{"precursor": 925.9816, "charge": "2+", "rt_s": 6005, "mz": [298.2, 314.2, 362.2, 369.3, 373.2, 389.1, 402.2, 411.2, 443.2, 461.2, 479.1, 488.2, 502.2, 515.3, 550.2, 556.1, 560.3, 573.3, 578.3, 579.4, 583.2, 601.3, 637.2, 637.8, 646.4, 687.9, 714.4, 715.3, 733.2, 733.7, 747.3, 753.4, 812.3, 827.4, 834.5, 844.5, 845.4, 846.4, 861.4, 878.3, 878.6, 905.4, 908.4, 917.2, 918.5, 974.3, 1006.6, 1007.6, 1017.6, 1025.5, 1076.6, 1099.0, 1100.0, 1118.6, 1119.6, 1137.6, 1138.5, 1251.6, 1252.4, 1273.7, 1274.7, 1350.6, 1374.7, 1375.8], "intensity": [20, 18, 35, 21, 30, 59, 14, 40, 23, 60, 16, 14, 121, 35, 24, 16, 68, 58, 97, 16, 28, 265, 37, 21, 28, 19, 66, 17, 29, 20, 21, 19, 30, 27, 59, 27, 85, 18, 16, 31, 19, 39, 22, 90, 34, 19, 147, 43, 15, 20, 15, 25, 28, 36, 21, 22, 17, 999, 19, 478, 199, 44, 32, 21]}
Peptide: VVDYTPGITASTMLNIR
Match confidence: confident
Monoisotopic mass: 1849.9608 Da
Error: -6.6 ppm
Source protein: Amine oxidase (AB1Y20_014544, A0AB34IAU5)
Protein positions: 418-434
Observed mass: 1849.949 Da
Residues whose order the peaks leave open: V1-D3, P6-I8, N15-R17
Matched peaks: 402.2 y3, 515.3 y4, 646.4 y5, 747.3 y6, 834.5 y7, 905.4 y8, 1006.6 y9, 1273.7 y12, 1374.7 y13, 314.2 b3, 578.3 b5, 845.4 b8, 1017.6 b10, 714.4 b7-H2O, 827.4 b8-H2O, 550.2 a5, 918.5 a9, 917.2 precursor-H2O²⁺, 579.4 b5+i, 715.3 b7-H2O+i, 846.4 b8+i, 1007.6 y9+i, 1274.7 y12+i, 1375.8 y13+i

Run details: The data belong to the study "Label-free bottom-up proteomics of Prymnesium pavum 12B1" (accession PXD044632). The sample was prepared from Prymnesium parvum. Experimental condition: strain: 12B1; material: lyophilized cell pellet; extract: tryptic peptides (urea/SDS lysate). Proteins were digested with trypsin. Mass spectrometer: Orbitrap Fusion. Fragmentation method: CID. The fragment scans are low resolution (about ±0.5 m/z).